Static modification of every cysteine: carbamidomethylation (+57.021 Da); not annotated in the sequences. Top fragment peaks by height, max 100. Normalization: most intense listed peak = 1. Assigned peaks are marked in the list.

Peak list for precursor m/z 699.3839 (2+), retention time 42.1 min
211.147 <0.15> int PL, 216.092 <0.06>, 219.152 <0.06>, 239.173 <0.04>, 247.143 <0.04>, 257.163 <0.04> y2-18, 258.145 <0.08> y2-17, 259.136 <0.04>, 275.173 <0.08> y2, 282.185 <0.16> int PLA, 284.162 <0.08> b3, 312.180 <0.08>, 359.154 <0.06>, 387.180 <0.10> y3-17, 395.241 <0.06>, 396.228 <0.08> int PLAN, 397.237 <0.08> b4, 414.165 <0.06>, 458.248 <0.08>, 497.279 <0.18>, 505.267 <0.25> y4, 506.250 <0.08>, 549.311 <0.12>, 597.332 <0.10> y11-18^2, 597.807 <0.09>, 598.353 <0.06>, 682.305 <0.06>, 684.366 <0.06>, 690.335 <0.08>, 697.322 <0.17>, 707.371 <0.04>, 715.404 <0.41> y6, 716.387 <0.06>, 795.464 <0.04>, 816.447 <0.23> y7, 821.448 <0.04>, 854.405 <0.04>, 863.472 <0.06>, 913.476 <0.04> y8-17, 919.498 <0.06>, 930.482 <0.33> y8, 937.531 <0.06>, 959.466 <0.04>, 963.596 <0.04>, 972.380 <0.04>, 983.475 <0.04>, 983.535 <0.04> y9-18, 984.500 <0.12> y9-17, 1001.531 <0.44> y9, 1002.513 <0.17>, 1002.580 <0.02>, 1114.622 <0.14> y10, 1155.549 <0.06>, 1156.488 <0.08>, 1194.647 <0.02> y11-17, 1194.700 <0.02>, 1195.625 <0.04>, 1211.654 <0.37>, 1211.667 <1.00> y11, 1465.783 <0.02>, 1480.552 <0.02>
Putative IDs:
- SVPLANTPITEQK (0.99)
Calculated monoisotopic mass: 1396.7562 Da
Precursor error: -2.1 ppm
Neutral mass: 1396.753 Da
Residues the ladder does not order: S1-V2, P8-I9, T10-E11, Q12-K13

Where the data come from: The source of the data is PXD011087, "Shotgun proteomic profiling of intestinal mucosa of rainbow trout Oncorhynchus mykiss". The biological source of the sample is Oncorhynchus mykiss. Conditions of this sample: material: posterior intestinal mucosa; treatment: mock exposure (sterile tryptic soya broth); time: 3 days post exposure; extract: FASP tryptic digest. Digestion of the proteins employed trypsin. Note that the instrument was TripleTOF 5600.